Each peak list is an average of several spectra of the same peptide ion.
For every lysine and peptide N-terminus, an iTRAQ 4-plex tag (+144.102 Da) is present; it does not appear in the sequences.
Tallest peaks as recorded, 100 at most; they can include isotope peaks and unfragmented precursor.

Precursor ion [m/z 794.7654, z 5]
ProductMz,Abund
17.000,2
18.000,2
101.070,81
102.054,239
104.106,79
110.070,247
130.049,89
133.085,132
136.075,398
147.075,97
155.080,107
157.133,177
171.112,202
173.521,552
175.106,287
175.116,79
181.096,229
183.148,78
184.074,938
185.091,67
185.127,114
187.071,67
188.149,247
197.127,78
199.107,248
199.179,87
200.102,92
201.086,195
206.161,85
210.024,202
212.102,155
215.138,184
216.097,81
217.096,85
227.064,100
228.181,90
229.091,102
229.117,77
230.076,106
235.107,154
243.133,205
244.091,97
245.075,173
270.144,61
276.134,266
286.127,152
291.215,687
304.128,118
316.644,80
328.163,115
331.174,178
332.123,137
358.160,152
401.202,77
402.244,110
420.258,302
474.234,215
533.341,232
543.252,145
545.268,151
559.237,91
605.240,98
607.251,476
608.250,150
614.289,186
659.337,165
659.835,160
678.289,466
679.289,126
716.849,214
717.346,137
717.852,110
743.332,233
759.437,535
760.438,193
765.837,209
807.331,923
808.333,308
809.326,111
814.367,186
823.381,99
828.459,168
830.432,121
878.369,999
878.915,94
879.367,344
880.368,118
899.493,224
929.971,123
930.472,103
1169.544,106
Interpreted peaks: 291.215 = y1, 420.258 = y2, 533.341 = y3, 759.437 = y5, 765.837 = y12++, 331.174 = b2, 607.251 = b4, 678.289 = b5, 807.331 = b6, 878.369 = b7, 402.244 = y2-H2O, 828.459 = y6-H3PO4, 899.493 = y7-H3PO4, 659.337 = y11-H3PO4++, 716.849 = y12-H3PO4++, 929.971 = y16-H3PO4++, 543.252 = b4-CH4SO, 614.289 = b5-CH4SO, 743.332 = b6-CH4SO, 814.367 = b7-CH4SO, 188.149 = a1, 157.133 = internal AL-CO, 171.112 = internal PT-CO, 181.096 = internal PT-H2O, 185.127 = internal AL, 199.107 = internal PT, 200.102 = internal QA, 201.086 = internal EA, 215.138 = internal LE-CO, 217.096 = internal FS-H2O, 227.064 = internal ED-H2O, 229.117 = internal ID, 235.107 = internal FS, 243.133 = internal LE, 245.075 = internal ED, 270.144 = internal APT, 276.134 = internal FQ, 358.160 = internal LED, 401.202 = internal SAEL, 474.234 = internal PTFQ, 545.268 = internal PTFQA, 101.070 = imm(Q), 102.054 = imm(E), 110.070 = imm(H), 608.250 = b4 isotope, 659.835 = y11-H3PO4++ isotope, 679.289 = b5 isotope, 717.346 = y12-H3PO4++ isotope, 717.852 = y12-H3PO4++ 2nd isotope, 760.438 = y5 isotope, 808.333 = b6 isotope, 809.326 = b6 2nd isotope, 879.367 = b7 isotope, 880.368 = b7 2nd isotope, 930.472 = y16-H3PO4++ isotope
Best hit: ADM[+15.9949]EAEAPTFQALEDFSAELIDSGHHAS[+79.9663]PEIEK
ID confidence: 0.90
Formula: C163[13C]6H258N41[15N]2O63PS; Cleavages seen: 10 of 32

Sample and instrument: The sample originates from Plasmodium falciparum. Fragmentation technique: HCD.